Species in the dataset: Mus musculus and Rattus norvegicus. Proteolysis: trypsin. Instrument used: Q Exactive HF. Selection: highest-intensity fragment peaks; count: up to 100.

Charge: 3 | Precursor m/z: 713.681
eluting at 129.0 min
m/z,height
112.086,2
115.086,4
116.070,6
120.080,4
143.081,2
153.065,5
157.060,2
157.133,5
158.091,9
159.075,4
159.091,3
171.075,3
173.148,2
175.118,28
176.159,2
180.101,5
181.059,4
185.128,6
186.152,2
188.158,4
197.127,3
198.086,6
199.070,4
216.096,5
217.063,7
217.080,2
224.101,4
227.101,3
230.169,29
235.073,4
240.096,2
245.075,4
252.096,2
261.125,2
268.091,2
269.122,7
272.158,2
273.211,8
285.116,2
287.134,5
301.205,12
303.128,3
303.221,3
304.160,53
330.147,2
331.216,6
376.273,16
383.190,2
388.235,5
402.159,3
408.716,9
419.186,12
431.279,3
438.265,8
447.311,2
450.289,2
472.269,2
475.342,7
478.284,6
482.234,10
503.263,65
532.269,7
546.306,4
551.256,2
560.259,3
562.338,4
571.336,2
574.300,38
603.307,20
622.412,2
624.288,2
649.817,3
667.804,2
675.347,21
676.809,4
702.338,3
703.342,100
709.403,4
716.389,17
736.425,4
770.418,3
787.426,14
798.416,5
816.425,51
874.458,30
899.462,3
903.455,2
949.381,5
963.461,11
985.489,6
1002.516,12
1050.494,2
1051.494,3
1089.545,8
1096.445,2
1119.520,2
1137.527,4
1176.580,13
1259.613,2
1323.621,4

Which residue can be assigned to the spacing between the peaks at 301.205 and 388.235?
gap=87.030; residue=serine (S); residue mass=87.032

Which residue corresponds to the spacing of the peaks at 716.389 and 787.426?
The two peaks differ by 71.037; this matches alanine (A), residue mass 71.037.

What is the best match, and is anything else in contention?
(tmt)-ASDAEIM(ox)SSQSALALDER
Reliability: firm, 99%

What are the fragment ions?
b5: 703.342
b3: 503.263
y2: 304.160
b6: 816.425
b4: 574.300
y8: 874.458
whole tag: 230.169
y1: 175.118
a5: 675.347
y5: 603.307
y6: 716.389
y7: 787.426
y11: 1176.580
y9: 1002.516
y3: 419.186
b1: 301.205
b7: 963.461
y1-17: 158.091
a1: 273.211
y10: 1089.545
internal M(ox)S-18: 217.063
y4: 532.269
internal SQ-18: 198.086
y9-17: 985.489
internal AL: 185.128
b2: 388.235
internal AL-28: 157.133
b6-18: 798.416
internal SQ: 216.096
y2-17: 287.134
internal M(ox)S: 235.073
internal SA: 159.075
a4: 546.306
y12: 1323.621
b9: 1137.527
internal DE: 245.075
b7-64: 899.462
y3-17: 402.159
internal SSQ: 303.128
internal SSQ-18: 285.116
internal SAL: 272.158
internal IM(ox): 261.125
b8: 1050.494
y12-64: 1259.613
imm R-17: 112.086
internal DE-28: 217.080
b9-18: 1119.520

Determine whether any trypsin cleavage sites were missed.
Zero missed sites.

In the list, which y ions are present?
y1, y2, y3, y4, y5, y6, y7, y8, y9, y10, y11 and y12.